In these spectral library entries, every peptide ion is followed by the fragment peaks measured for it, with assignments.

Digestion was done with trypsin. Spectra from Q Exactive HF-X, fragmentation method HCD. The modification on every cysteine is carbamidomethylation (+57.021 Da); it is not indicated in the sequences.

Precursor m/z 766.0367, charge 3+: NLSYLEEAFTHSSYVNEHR
- (136.078, 0.225) "immonium Y"
- (155.120, 0.120)
- (166.088, 0.150)
- (175.122, 0.169) "y1"
- (183.115, 0.169)
- (200.142, 1.000) "a2"
- (211.110, 0.080) "b2-NH3"
- (215.142, 0.074) "internal LE-CO"
- (223.111, 0.056) "internal SY-CO"
- (228.137, 0.494) "b2"
- (243.137, 0.071) "internal LE"
- (247.114, 0.096)
- (251.105, 0.072) "internal SY"
- (297.160, 0.194) "b3-H2O"
- (312.183, 0.142) "y2"
- (315.171, 0.102) "b3"
- (389.256, 0.113)
- (460.225, 0.053) "b4-H2O"
- (555.268, 0.068) "y4"
- (568.132, 0.109)
- (615.293, 0.053) "y10^2+"
- (688.830, 0.060) "y11^2+"
- (724.349, 0.099) "y12^2+"
- (748.385, 0.104)
- (788.871, 0.115) "y13^2+"
- (844.388, 0.059) "y14-H2O^2+"
- (844.888, 0.069) "y14-NH3^2+"
- (853.392, 0.198) "y14^2+"
- (904.441, 0.088) "y7"
- (909.938, 0.195) "y15^2+"
- (934.478, 0.066)
- (977.477, 0.056)
- (991.470, 0.379) "y8"
- (1025.975, 0.068) "y17-H2O^2+"
- (1034.986, 0.521) "y17^2+"
- (1097.537, 0.073)
- (1128.530, 0.140) "y9"
- (1229.581, 0.110) "y10"
- (1284.629, 0.068)
- (1376.653, 0.071) "y11"
Match probability: 99%

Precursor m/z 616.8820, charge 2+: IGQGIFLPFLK
- (101.073, 0.327) "immonium Q"
- (120.082, 0.269) "immonium F"
- (129.068, 0.079)
- (129.104, 0.103) "y1-H2O"
- (130.088, 0.069) "y1-NH3"
- (143.120, 0.117) "a2"
- (147.115, 0.133) "y1"
- (171.115, 0.180) "b2"
- (185.167, 0.120)
- (186.090, 0.167) "internal GQ"
- (188.142, 0.077)
- (213.162, 0.089)
- (234.147, 0.061)
- (243.111, 0.106) "internal GQG"
- (245.133, 0.108) "internal PF"
- (254.153, 0.060)
- (260.200, 0.151) "y2"
- (271.180, 0.062) "a3"
- (276.170, 0.055)
- (299.176, 0.173) "b3"
- (300.955, 0.092)
- (311.174, 0.077)
- (318.184, 0.080) "internal GIF"
- (328.202, 0.096) "a4"
- (342.205, 0.062)
- (356.197, 0.157) "b4"
- (358.216, 0.135) "internal FLP"
- (407.270, 0.057) "y3"
- (424.258, 0.078)
- (429.217, 0.064)
- (441.286, 0.101)
- (504.324, 1.000) "y4"
- (522.823, 0.254)
- (678.349, 0.068)
- (764.481, 0.540) "y6"
- (791.433, 0.083)
- (877.565, 0.096) "y7"
- (934.589, 0.397) "y8"
- (1019.562, 0.095)
- (1119.669, 0.253) "y10"
Match probability: 99%

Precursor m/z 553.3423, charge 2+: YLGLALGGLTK
- (101.073, 0.074)
- (110.073, 0.061)
- (120.083, 0.116)
- (129.104, 0.083) "y1-H2O"
- (136.078, 0.569) "immonium Y"
- (143.120, 0.046)
- (147.115, 0.070) "y1"
- (157.135, 0.082)
- (175.122, 0.046)
- (187.147, 0.214)
- (192.104, 0.054)
- (193.100, 0.047)
- (203.124, 0.055)
- (215.142, 0.070)
- (233.168, 0.069)
- (235.111, 0.074)
- (237.126, 1.000)
- (249.163, 0.373) "a2"
- (261.163, 0.065)
- (263.106, 0.062)
- (265.122, 0.106)
- (277.158, 0.099) "b2"
- (279.102, 0.044)
- (294.185, 0.068)
- (334.180, 0.092) "b3"
- (376.191, 0.047)
- (380.150, 0.082)
- (381.218, 0.090)
- (468.251, 0.161)
- (475.294, 0.083) "y5"
- (570.370, 0.043) "y6-H2O"
- (581.336, 0.113)
- (588.382, 0.063) "y6"
- (659.417, 0.138) "y7"
- (728.406, 0.179)
- (829.524, 0.345) "y9"
- (830.544, 0.091)
- (843.435, 0.590)
- (942.612, 0.045) "y10"
- (1006.498, 0.065)
Match probability: 99%